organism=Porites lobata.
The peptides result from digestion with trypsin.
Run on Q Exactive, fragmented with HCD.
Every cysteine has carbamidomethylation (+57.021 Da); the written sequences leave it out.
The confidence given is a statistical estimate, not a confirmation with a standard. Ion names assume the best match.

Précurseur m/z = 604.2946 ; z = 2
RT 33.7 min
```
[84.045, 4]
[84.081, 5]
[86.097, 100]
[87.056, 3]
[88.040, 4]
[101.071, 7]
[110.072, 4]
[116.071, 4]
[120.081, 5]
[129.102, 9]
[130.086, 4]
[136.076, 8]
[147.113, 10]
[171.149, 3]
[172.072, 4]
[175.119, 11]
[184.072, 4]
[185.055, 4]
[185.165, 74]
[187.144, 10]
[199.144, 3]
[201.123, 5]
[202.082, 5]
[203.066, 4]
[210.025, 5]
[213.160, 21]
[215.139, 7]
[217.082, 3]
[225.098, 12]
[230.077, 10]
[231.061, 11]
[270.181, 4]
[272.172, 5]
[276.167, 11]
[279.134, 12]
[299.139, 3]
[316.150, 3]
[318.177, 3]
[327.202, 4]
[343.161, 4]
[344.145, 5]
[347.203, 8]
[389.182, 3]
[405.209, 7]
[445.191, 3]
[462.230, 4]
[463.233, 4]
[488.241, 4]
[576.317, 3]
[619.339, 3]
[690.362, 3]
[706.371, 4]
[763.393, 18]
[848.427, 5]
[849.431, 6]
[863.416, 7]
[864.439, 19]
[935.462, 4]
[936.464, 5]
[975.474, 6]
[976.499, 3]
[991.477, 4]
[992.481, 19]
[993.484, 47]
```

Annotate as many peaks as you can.
147.113 [y1], 318.177 [y3], 405.209 [y4], 619.339 [y6], 706.371 [y7], 763.393 [y8], 864.439 [y9], 231.061 [b2], 344.145 [b3], 445.191 [b4], 129.102 [y1-H2O], 130.086 [y1-NH3], 88.040 [a1], 203.066 [a2], 316.150 [a3], 84.081 [Imm-K-NH3], 86.097 [Imm-L/I], 87.056 [Imm-N]

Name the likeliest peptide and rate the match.
1. DDLTGSTLSGNK | almost certain, 99%